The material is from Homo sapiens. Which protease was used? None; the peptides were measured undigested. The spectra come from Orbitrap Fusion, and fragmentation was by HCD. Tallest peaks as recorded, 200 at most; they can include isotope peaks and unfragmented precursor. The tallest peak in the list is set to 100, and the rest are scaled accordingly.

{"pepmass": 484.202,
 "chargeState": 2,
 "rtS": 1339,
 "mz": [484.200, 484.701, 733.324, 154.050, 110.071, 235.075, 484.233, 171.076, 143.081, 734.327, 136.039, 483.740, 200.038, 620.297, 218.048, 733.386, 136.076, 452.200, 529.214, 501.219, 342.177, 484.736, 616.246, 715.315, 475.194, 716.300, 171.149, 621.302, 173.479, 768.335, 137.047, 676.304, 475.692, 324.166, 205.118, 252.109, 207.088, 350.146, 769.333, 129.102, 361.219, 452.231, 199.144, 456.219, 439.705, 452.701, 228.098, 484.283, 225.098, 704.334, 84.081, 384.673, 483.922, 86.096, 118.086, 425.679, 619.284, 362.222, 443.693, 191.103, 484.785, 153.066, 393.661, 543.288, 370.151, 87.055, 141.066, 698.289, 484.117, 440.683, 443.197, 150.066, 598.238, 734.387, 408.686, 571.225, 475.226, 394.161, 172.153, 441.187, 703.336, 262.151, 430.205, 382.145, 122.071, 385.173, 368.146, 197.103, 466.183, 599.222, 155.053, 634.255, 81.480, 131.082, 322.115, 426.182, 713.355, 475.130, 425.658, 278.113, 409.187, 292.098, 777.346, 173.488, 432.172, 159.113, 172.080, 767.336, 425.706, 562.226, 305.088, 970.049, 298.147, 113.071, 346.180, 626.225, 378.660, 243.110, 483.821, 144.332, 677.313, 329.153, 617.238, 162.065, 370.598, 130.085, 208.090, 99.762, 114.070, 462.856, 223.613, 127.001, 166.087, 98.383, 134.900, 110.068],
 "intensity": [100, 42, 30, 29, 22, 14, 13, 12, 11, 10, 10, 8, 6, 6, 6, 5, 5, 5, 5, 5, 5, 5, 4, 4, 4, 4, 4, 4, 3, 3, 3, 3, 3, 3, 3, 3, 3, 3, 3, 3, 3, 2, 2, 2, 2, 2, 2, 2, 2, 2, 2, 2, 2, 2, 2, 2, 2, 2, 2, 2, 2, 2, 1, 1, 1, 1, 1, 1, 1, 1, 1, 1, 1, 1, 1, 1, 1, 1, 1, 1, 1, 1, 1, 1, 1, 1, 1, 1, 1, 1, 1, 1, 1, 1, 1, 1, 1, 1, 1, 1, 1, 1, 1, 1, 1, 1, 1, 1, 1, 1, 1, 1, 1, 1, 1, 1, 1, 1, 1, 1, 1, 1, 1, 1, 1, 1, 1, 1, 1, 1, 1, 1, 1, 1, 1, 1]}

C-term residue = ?
V, valine.

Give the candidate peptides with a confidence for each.
SM[+15.9949]GGYNHSV 99%

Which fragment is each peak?
m/z 118.086: y1
m/z 205.118: y2
m/z 342.177: y3
m/z 456.219: y4
m/z 619.284: y5
m/z 676.304: y6
m/z 733.324: y7
m/z 440.683: y8 2+
m/z 235.075: b2
m/z 292.098: b3
m/z 626.225: b6
m/z 382.145: b7 2+
m/z 425.658: b8 2+
m/z 324.166: y3-H2O
m/z 715.315: y7-H2O
m/z 716.300: y7-NH3
m/z 408.686: y8-CH4SO 2+
m/z 432.172: y8-NH3 2+
m/z 171.076: b2-CH4SO
m/z 228.098: b3-CH4SO
m/z 562.226: b6-CH4SO
m/z 452.200: p-CH4SO 2+
m/z 475.194: p-H2O 2+
m/z 484.200: p 2+
m/z 278.113: internal GGY
m/z 87.055: imm N
m/z 110.071: imm H
m/z 136.076: imm Y
m/z 172.080: b2-CH4SO 13C
m/z 409.187: y8-CH4SO 2+ 13C
m/z 441.187: y8 2+ 13C
m/z 452.701: p-CH4SO 2+ 13C
m/z 475.692: p-H2O 2+ 13C
m/z 484.701: p 2+ 13C
m/z 677.313: y6 13C
m/z 734.327: y7 13C

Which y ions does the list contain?
y1, y2, y3, y4, y5, y6, y7 and y8.

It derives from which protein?
Protein SSXT (SS18, Q15532), residues 159 to 167.

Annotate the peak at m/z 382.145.
Peak at m/z 382.145, assigned b7 2+: the first 7 residues (SMGGYNH), charge 2+.